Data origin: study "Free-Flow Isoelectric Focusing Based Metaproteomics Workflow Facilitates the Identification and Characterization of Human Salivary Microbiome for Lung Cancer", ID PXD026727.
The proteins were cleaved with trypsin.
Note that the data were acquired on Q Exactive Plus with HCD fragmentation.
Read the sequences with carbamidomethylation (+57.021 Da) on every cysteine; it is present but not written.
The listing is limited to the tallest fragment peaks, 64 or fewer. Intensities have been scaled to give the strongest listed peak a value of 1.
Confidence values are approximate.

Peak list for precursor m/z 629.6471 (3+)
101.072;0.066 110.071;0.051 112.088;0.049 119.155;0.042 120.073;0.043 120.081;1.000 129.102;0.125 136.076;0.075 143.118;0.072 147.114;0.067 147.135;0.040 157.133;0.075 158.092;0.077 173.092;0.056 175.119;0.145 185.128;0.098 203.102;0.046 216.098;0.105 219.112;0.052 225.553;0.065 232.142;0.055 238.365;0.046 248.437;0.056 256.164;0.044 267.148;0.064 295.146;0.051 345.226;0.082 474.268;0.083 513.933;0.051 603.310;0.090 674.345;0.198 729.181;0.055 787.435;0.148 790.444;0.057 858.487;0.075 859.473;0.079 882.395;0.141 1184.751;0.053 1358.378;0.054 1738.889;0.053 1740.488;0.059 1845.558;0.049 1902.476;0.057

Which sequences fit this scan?
SPNPESQAAFALAEELGR, very high, 99%

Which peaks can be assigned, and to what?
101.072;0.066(Imm-Q) 110.071;0.051(none) 112.088;0.049(Imm-R-NH3) 119.155;0.042(none) 120.073;0.043(none) 120.081;1.000(Imm-F) 129.102;0.125(none) 136.076;0.075(none) 143.118;0.072(none) 147.114;0.067(none) 147.135;0.040(none) 157.133;0.075(internal-AL-CO) 158.092;0.077(y1-NH3+) 173.092;0.056(none) 175.119;0.145(y1+) 185.128;0.098(internal-AL) 203.102;0.046(none) 216.098;0.105(internal-SQ) 219.112;0.052(internal-AF) 225.553;0.065(none) 232.142;0.055(y2+) 238.365;0.046(none) 248.437;0.056(none) 256.164;0.044(internal-ALA) 267.148;0.064(none) 295.146;0.051(none) 345.226;0.082(y3+) 474.268;0.083(y4+) 513.933;0.051(none) 603.310;0.090(y5+) 674.345;0.198(y6+) 729.181;0.055(none) 787.435;0.148(y7+) 790.444;0.057(none) 858.487;0.075(y8+) 859.473;0.079(none) 882.395;0.141(b9+) 1184.751;0.053(none) 1358.378;0.054(none) 1738.889;0.053(none) 1740.488;0.059(none) 1845.558;0.049(none) 1902.476;0.057(none)

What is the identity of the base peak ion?
Peak m/z 120.081 -> Imm-F: the immonium ion of phenylalanine.

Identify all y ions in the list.
y1, y2, y3, y4, y5, y6, y7 and y8.

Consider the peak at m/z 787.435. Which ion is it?
The ion y7+ accounts for m/z 787.435: the last 7 residues (LAEELGR), charge 1+.

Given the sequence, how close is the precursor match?
m/z calculated: 629.6463. Resulting error: +1.3 ppm.